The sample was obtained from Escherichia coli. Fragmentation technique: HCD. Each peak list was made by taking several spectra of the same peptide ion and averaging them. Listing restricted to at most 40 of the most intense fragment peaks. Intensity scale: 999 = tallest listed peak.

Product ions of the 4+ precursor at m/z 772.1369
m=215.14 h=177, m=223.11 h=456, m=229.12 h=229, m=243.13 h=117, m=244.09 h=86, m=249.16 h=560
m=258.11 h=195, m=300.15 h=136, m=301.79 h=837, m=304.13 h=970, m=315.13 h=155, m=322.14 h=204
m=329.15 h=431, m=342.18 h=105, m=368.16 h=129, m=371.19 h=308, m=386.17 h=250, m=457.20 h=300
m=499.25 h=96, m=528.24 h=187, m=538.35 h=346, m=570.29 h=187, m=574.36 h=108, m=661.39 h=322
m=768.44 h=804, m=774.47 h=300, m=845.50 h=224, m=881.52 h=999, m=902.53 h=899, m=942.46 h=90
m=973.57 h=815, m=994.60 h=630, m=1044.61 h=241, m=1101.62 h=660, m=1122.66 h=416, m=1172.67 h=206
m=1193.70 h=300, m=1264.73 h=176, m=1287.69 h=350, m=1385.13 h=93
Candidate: ASYLDDVDTVRPDN(+0.98)MQAAQLLTEHLIR - 0.90
Modifications: deamidation on N14 | Molecular formula: C132H213N37O46S | Intensity explained: 35% | Cleavages seen: 8 of 26 | Source protein: Maltose regulon regulatory protein MalI (malI, P18811) | Residues: 153-179 | Species: Escherichia coli | Order not shown by the fragments: A1-Y3, L4-Q16, T22-E23, H24-R27
Peak assignments: [(538.35, "y(4)"), (768.44, "y(6)"), (881.52, "y(7)"), (994.60, "y(8)"), (1122.66, "y(9)"), (1193.70, "y(10)"), (1264.73, "y(11)"), (322.14, "b(3)"), (304.13, "b(3)-H2O"), (368.16, "int. TEH")]